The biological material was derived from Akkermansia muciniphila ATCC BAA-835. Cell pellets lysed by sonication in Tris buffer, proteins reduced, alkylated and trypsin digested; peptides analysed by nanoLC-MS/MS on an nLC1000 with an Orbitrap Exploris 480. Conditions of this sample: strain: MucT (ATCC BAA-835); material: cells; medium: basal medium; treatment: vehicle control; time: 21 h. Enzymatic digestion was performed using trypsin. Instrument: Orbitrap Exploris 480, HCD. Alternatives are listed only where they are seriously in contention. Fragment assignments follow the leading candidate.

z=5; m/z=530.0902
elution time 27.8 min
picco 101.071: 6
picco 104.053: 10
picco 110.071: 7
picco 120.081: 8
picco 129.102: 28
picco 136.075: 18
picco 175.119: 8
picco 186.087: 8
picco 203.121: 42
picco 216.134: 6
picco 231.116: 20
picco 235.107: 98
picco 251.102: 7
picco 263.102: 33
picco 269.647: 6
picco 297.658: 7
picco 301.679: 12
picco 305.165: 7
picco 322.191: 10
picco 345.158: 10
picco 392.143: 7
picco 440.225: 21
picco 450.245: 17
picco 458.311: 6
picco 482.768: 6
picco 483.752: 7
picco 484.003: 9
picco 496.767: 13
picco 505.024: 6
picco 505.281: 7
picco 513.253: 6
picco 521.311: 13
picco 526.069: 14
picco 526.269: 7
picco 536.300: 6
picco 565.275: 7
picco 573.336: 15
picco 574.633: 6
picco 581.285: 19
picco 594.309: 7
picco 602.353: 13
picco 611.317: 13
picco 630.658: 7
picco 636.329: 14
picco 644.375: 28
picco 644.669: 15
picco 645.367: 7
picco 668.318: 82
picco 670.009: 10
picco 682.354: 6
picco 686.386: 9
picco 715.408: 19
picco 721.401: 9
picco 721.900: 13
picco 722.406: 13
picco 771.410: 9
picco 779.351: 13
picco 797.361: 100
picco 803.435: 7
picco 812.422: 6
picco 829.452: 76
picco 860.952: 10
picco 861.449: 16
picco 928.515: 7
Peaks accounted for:
mz,ion
602.353,y6
301.679,y6(2+)
771.410,y14(2+)
594.309,b5
297.658,b5(2+)
440.225,b8(2+) +IGD
496.767,b9(2+) +I
644.669,b17(3+)
682.354,b18(3+) +I
129.102,y1-H2O
101.071,imm(Q)
110.071,imm(H)
Putative IDs:
1. TRQAHIGDIITCHIRESIPTASVK - strong
Modified residues: none
Calculated monoisotopic mass: 2645.4072 Da
Share of listed intensity explained: 14%
Bond coverage: 6 of 23
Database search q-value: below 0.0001
Source protein: Large ribosomal subunit protein uL14 (rplN, B2UMS9)
Location: 29-52
Organism: Akkermansia muciniphila
Observed mass: 2645.415 Da
Probably mixed in: DFESMQFR (2+, m/z 530.23): y1 175.119, b2 263.102, b3 392.143, y3 450.245, y4 581.285, y5 668.318, y6 797.361